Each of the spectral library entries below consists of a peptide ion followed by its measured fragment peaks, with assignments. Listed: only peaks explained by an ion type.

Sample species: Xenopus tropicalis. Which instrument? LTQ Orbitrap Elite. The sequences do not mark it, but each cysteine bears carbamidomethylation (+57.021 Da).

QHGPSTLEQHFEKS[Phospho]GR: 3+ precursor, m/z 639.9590
1099.524 [13] <y9-H3PO4+>, 970.483 [11] <y8-H3PO4+>, 961.444 [17] <b9-NH3+>, 960.450 [11] <b9-H2O+>, 850.403 [10] <b8+>, 842.425 [26] <y7-H3PO4+>, 832.391 [13] <b8-H2O+>, 826.874 [5] <y14++>
777.885 [100] <y14-H3PO4++>, 760.371 [5] <b13++>, 749.374 [33] <y13-H3PO4++>, 705.367 [52] <y6-H3PO4+>, 704.341 [5] <b7-NH3+>, 700.848 [7] <y12-H3PO4++>, 657.838 [8] <y11-H3PO4++ isotope>, 657.335 [8] <y11-H3PO4++>
607.306 [8] <y10-H3PO4++ isotope>, 606.806 [7] <y10-H3PO4++>, 558.299 [26] <y5-H3PO4+>, 550.266 [11] <y9-H3PO4++>, 549.754 [6] <b10-NH3++>, 549.260 [7] <b10-H2O++>, 485.744 [5] <y8-H3PO4++>, 429.255 [18] <y4-H3PO4+>
421.717 [18] <y7-H3PO4++>, 353.187 [5] <y6-H3PO4++>, 323.146 [6] <b3+>, 306.118 [23] <b3-NH3+>, 305.135 [5] <b3-H2O+>, 301.161 [36] <y3-H3PO4+>, 266.124 [15] <b2+>, 249.098 [90] <b2-NH3+>
248.114 [48] <b2-H2O+>, 232.140 [31] <y2+>, 175.119 [6] <y1+>
Reliability: confident

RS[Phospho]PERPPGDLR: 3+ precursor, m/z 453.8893
654.348 [17] <y6+>, 557.294 [4] <y5+>, 518.779 [15] <y9++>, 487.742 [32] <b9-H3PO4++>, 452.220 [4] <b4-H3PO4+>, 421.228 [9] <p-H3PO4+++>, 324.105 [8] <b2+>, 306.095 [5] <b2-H2O+>
304.665 [5] <b5-H3PO4++>, 288.201 [100] <y2+>, 271.173 [5] <y2-NH3+>, 175.118 [40] <y1+>, 158.092 [5] <y1-NH3+>, 157.108 [4] <y1-H2O+>, 112.086 [25] <R-NH3 immonium>, 102.055 [9] <E immonium>
Reliability: confident